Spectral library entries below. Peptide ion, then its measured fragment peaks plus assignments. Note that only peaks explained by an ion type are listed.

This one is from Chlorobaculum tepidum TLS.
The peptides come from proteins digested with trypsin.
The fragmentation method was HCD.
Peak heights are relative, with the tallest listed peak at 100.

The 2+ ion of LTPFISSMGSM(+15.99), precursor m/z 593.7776
(908.411 66) [y9-CH4SO]
(615.210 43) [y6]
(528.180 38) [y5]
(459.259 29) [b4]
(445.245 41) [internal PFIS]
(441.147 71) [y4]
(358.213 97) [internal PFI]
(310.107 97) [y3]
(292.096 92) [y3-H2O]
(253.085 100) [y2]
(235.074 37) [y2-H2O]
(215.139 68) [b2]
(197.129 27) [b2-H2O]
(189.087 25) [y2-CH4SO]
(187.144 97) [a2]
Est. probability: 99%

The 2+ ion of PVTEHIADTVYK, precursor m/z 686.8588
(1226.605 10) [b11]
(1176.591 65) [y10]
(1158.577 9) [y10-H2O]
(1075.544 20) [y9]
(1063.539 22) [b10]
(1045.531 33) [b10-H2O]
(964.474 33) [b9]
(863.426 39) [b8]
(809.440 44) [y7]
(696.357 58) [y6]
(677.854 13) [precursor-H2O^2+]
(677.362 40) [b6]
(649.366 9) [a6]
(625.320 17) [y5]
(588.799 37) [y10^2+]
(564.278 64) [b5]
(546.266 14) [b5-H2O]
(536.283 22) [a5]
(510.293 32) [y4]
(482.741 17) [b9^2+]
(481.240 19) [internal TEHI]
(473.751 32) [y8^2+]
(437.214 12) [internal HIAD]
(432.217 12) [b8^2+]
(427.219 20) [b4]
(399.224 28) [a4]
(368.157 29) [internal TEH]
(310.176 100) [y2]
(298.176 29) [b3]
(292.165 18) [y2-H2O]
(280.166 11) [b3-H2O]
(267.109 12) [internal EH]
(251.150 13) [internal HI]
(223.155 9) [internal HI-CO]
(201.123 25) [internal VT]
(197.128 59) [b2]
Est. probability: 99%

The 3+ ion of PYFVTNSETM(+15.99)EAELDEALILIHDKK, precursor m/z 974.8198
(1607.902 12) [y14]
(1536.864 17) [y13]
(1518.863 7) [y13-H2O]
(1407.816 22) [y12]
(1294.736 31) [y11]
(1276.717 7) [y11-H2O]
(1179.705 14) [y10]
(1050.665 24) [y9]
(1039.479 9) [b9]
(1021.456 10) [b9-H2O]
(979.632 16) [y8]
(938.429 7) [b8]
(866.545 32) [y7]
(753.461 33) [y6]
(722.348 7) [b6]
(640.377 25) [y5]
(590.297 7) [b5-H2O]
(527.294 55) [y4]
(509.283 7) [y4-H2O]
(507.259 18) [b4]
(479.263 26) [a4]
(429.200 7) [internal AELD]
(408.192 59) [b3]
(390.234 16) [y3]
(381.188 24) [internal HDK]
(366.178 7) [internal IHD]
(364.234 7) [internal LIH]
(316.114 10) [internal DEA]
(311.140 7) [internal YF]
(277.084 9) [internal M(+15.99)E]
(275.208 20) [y2]
(261.123 87) [b2]
(257.197 9) [y2-H2O]
(253.093 34) [internal HD]
(251.149 8) [internal IH]
(249.089 10) [internal TM(+15.99)]
(247.143 7) [internal FV]
(245.076 8) [internal DE]
(233.128 100) [a2]
(219.149 12) [internal FV-CO]
(216.097 7) [internal TN]
(201.123 7) [internal VT]
(201.087 8) [internal EA]
Est. probability: 99%